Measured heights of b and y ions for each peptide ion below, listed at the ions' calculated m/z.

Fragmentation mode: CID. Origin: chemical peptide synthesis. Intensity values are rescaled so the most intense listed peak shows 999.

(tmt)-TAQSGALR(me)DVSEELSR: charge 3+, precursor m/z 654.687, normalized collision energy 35
BEGIN PEAKS
peak(262.151, 20) = y2
peak(331.218, 50) = b1
peak(375.235, 180) = y3
peak(402.255, 50) = b2
peak(504.278, 200) = y4
peak(514.806, 60) = b8^2
peak(530.314, 70) = b3
peak(552.786, 20) = y9^2
peak(572.320, 260) = b9^2
peak(609.328, 20) = y10^2
peak(617.346, 40) = b4
peak(621.854, 40) = b10^2
peak(633.320, 200) = y5
peak(644.846, 70) = y11^2
peak(665.370, 50) = b11^2
peak(673.357, 30) = y12^2
peak(674.367, 110) = b5
peak(716.873, 120) = y13^2
peak(720.352, 200) = y6
peak(729.891, 519) = b12^2
peak(745.404, 280) = b6
peak(780.902, 220) = y14^2
peak(794.412, 999) = b13^2
peak(816.421, 190) = y15^2
peak(819.421, 260) = y7
peak(850.954, 300) = b14^2
peak(858.488, 190) = b7
peak(894.470, 350) = b15^2
peak(934.448, 250) = y8
END PEAKS

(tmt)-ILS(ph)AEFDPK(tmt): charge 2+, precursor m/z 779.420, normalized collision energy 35
BEGIN PEAKS
peak(343.254, 90) = b1
peak(376.276, 130) = y1
peak(456.338, 50) = b2
peak(473.328, 999) = y2
peak(588.355, 30) = y3
peak(608.297, 10) = y8^2
peak(623.337, 10) = b3
peak(694.374, 90) = b4
peak(735.424, 100) = y4
peak(823.416, 50) = b5
peak(864.466, 30) = y5
peak(935.504, 70) = y6
peak(970.485, 30) = b6
peak(1085.512, 460) = b7
peak(1102.502, 20) = y7
peak(1182.565, 30) = b8
peak(1215.586, 30) = y8
END PEAKS

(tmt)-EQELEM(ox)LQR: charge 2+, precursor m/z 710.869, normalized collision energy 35
BEGIN PEAKS
peak(303.178, 30) = y2
peak(359.213, 230) = b1
peak(416.262, 70) = y3
peak(487.271, 130) = b2
peak(563.297, 290) = y4
peak(616.314, 529) = b3
peak(692.340, 80) = y5
peak(729.398, 280) = b4
peak(805.424, 230) = y6
peak(858.441, 999) = b5
peak(934.466, 70) = y7
peak(1005.476, 210) = b6
peak(1062.525, 200) = y8
peak(1118.560, 150) = b7
peak(1246.619, 210) = b8
END PEAKS

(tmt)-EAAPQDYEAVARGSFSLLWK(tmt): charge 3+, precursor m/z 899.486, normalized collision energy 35
BEGIN PEAKS
peak(359.213, 170) = b1
peak(376.276, 190) = y1
peak(430.250, 210) = b2
peak(501.287, 330) = b3
peak(562.355, 190) = y2
peak(598.340, 20) = b4
peak(661.893, 30) = y9^2
peak(675.439, 120) = y3
peak(697.411, 40) = y10^2
peak(726.398, 80) = b5
peak(746.945, 50) = y11^2
peak(765.891, 90) = b12^2
peak(782.464, 360) = y12^2
peak(788.523, 80) = y4
peak(794.402, 40) = b13^2
peak(837.918, 40) = b14^2
peak(841.425, 579) = b6
peak(846.985, 60) = y13^2
peak(875.555, 100) = y5
peak(911.452, 30) = b15^2
peak(928.517, 999) = y14^2
peak(954.968, 50) = b16^2
peak(986.031, 50) = y15^2
peak(1004.489, 60) = b7
peak(1011.510, 150) = b17^2
peak(1022.624, 60) = y6
peak(1050.060, 20) = y16^2
peak(1068.052, 240) = b18^2
peak(1098.586, 769) = y17^2
peak(1109.656, 40) = y7
peak(1133.531, 220) = b8
peak(1161.092, 100) = b19^2
peak(1166.677, 150) = y8
peak(1169.623, 410) = y19^2
peak(1204.568, 60) = b9
peak(1303.637, 50) = b10
peak(1322.778, 20) = y9
peak(1374.674, 20) = b11
peak(1393.815, 20) = y10
peak(1563.921, 10) = y12
peak(1821.897, 10) = b15
peak(1856.027, 10) = y14
END PEAKS

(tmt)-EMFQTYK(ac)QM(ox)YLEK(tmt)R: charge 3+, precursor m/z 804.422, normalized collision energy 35
BEGIN PEAKS
peak(266.692, 999) = y2^2
peak(331.213, 210) = y3^2
peak(359.213, 509) = b1
peak(387.755, 50) = y4^2
peak(469.287, 220) = y5^2
peak(490.253, 380) = b2
peak(532.377, 240) = y2
peak(542.805, 70) = y6^2
peak(600.302, 200) = b7^2
peak(606.834, 50) = y7^2
peak(637.322, 400) = b3
peak(661.419, 220) = y3
peak(664.331, 50) = b8^2
peak(691.887, 120) = y8^2
peak(737.849, 170) = b9^2
peak(765.380, 420) = b4
peak(773.418, 130) = y9^2
peak(774.503, 230) = y4
peak(819.381, 40) = b10^2
peak(823.942, 220) = y10^2
peak(866.428, 509) = b5
peak(875.923, 50) = b11^2
peak(887.972, 280) = y11^2
peak(937.567, 250) = y5
peak(940.444, 20) = b12^2
peak(961.506, 440) = y12^2
peak(1027.026, 809) = y13^2
peak(1029.491, 589) = b6
peak(1084.602, 80) = y6
peak(1119.073, 649) = b13^2
peak(1199.597, 420) = b7
peak(1212.661, 80) = y7
peak(1327.655, 210) = b8
peak(1382.766, 30) = y8
peak(1474.691, 20) = b9
peak(1637.754, 10) = b10
peak(1646.877, 10) = y10
peak(1750.838, 20) = b11
peak(1879.881, 120) = b12
END PEAKS

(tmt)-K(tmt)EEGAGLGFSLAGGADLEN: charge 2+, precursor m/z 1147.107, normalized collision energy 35
BEGIN PEAKS
peak(587.428, 70) = b1
peak(674.387, 90) = b9^2
peak(675.294, 40) = y7
peak(716.471, 80) = b2
peak(717.903, 160) = b10^2
peak(746.332, 30) = y8
peak(774.445, 200) = b11^2
peak(809.964, 410) = b12^2
peak(838.475, 210) = b13^2
peak(845.513, 150) = b3
peak(859.416, 20) = y9
peak(866.985, 170) = b14^2
peak(902.535, 370) = b4
peak(946.448, 40) = y10
peak(960.017, 999) = b16^2
peak(973.572, 170) = b5
peak(1016.559, 210) = b17^2
peak(1030.593, 170) = b6
peak(1081.081, 829) = b18^2
peak(1093.516, 20) = y11
peak(1200.699, 90) = b8
peak(1320.643, 40) = y14
peak(1347.767, 190) = b9
peak(1434.799, 100) = b10
peak(1448.702, 20) = y16
peak(1547.883, 180) = b11
peak(1618.921, 240) = b12
peak(1675.942, 40) = b13
peak(1732.963, 20) = b14
peak(1804.000, 10) = b15
END PEAKS

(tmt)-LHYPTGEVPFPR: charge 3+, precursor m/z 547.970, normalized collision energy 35
BEGIN PEAKS
peak(175.119, 20) = y1
peak(240.660, 20) = b2^2
peak(258.650, 50) = y4^2
peak(272.172, 30) = y2
peak(308.184, 30) = y5^2
peak(322.192, 130) = b3^2
peak(343.254, 50) = b1
peak(370.718, 40) = b4^2
peak(401.216, 20) = y7^2
peak(419.240, 20) = y3
peak(421.242, 160) = b5^2
peak(449.753, 70) = b6^2
peak(480.313, 490) = b2
peak(500.267, 999) = y9^2
peak(514.274, 919) = b7^2
peak(516.293, 959) = y4
peak(563.808, 300) = b8^2
peak(581.798, 200) = y10^2
peak(612.335, 30) = b9^2
peak(615.361, 220) = y5
peak(643.377, 779) = b3
peak(650.328, 20) = y11^2
peak(685.869, 30) = b10^2
peak(734.395, 50) = b11^2
peak(744.404, 190) = y6
peak(801.425, 220) = y7
peak(902.473, 110) = y8
peak(999.526, 110) = y9
peak(1027.541, 10) = b7
peak(1126.609, 40) = b8
END PEAKS

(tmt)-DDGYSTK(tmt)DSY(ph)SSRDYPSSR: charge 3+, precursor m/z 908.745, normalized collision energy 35
BEGIN PEAKS
peak(345.197, 130) = b1
peak(446.236, 80) = y4
peak(460.224, 410) = b2
peak(484.233, 10) = y8^2
peak(517.246, 20) = b3
peak(527.749, 20) = y9^2
peak(609.299, 959) = y5
peak(613.327, 30) = b7^2
peak(649.264, 10) = y10^2
peak(670.840, 450) = b8^2
peak(680.309, 40) = b4
peak(692.780, 220) = y11^2
peak(714.356, 20) = b9^2
peak(724.326, 90) = y6
peak(750.294, 40) = y12^2
peak(767.341, 30) = b5
peak(835.871, 10) = b10^2
peak(868.389, 50) = b6
peak(879.387, 40) = b11^2
peak(880.427, 20) = y7
peak(922.903, 10) = b12^2
peak(967.459, 10) = y8
peak(979.446, 50) = y14^2
peak(1000.954, 170) = b13^2
peak(1022.962, 30) = y15^2
peak(1054.491, 40) = y9
peak(1058.467, 999) = b14^2
peak(1104.494, 20) = y16^2
peak(1133.005, 699) = y17^2
peak(1139.999, 100) = b15^2
peak(1188.525, 10) = b16^2
peak(1190.518, 110) = y18^2
peak(1225.646, 50) = b7
peak(1232.041, 10) = b17^2
peak(1275.557, 40) = b18^2
peak(1297.521, 10) = y10
peak(1340.673, 210) = b8
peak(1384.553, 160) = y11
peak(1499.580, 10) = y12
END PEAKS

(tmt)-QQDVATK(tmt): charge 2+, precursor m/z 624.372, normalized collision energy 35
BEGIN PEAKS
peak(358.229, 190) = b1
peak(376.276, 140) = y1
peak(477.323, 190) = y2
peak(486.287, 110) = b2
peak(548.361, 260) = y3
peak(601.314, 999) = b3
peak(647.429, 759) = y4
peak(700.383, 150) = b4
peak(762.456, 180) = y5
peak(771.420, 140) = b5
peak(872.468, 120) = b6
peak(890.514, 260) = y6
END PEAKS

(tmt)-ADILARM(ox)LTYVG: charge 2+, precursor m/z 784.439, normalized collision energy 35
BEGIN PEAKS
peak(301.207, 62) = b1
peak(338.171, 10) = y3
peak(416.234, 515) = b2
peak(435.274, 82) = b6^2
peak(463.742, 10) = y8^2
peak(508.792, 41) = b7^2
peak(520.284, 21) = y9^2
peak(529.318, 113) = b3
peak(552.303, 10) = y5
peak(565.334, 72) = b8^2
peak(576.826, 21) = y10^2
peak(615.858, 206) = b9^2
peak(634.339, 21) = y11^2
peak(642.402, 144) = b4
peak(697.389, 947) = b10^2
peak(699.338, 62) = y6
peak(713.440, 155) = b5
peak(746.923, 999) = b11^2
peak(855.439, 41) = y7
peak(869.541, 51) = b6
peak(926.476, 72) = y8
peak(1016.576, 10) = b7
peak(1039.560, 82) = y9
peak(1129.660, 41) = b8
peak(1152.645, 268) = y10
peak(1230.708, 41) = b9
peak(1267.672, 41) = y11
peak(1393.771, 41) = b10
END PEAKS

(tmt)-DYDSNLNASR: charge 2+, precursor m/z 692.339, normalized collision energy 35
BEGIN PEAKS
peak(333.188, 10) = y3
peak(345.197, 170) = b1
peak(447.231, 40) = y4
peak(508.260, 80) = b2
peak(560.315, 50) = y5
peak(623.287, 979) = b3
peak(674.358, 240) = y6
peak(710.319, 30) = b4
peak(761.390, 999) = y7
peak(824.362, 190) = b5
peak(876.417, 70) = y8
peak(937.446, 140) = b6
peak(1039.480, 260) = y9
peak(1051.489, 100) = b7
peak(1122.526, 80) = b8
peak(1209.558, 90) = b9
END PEAKS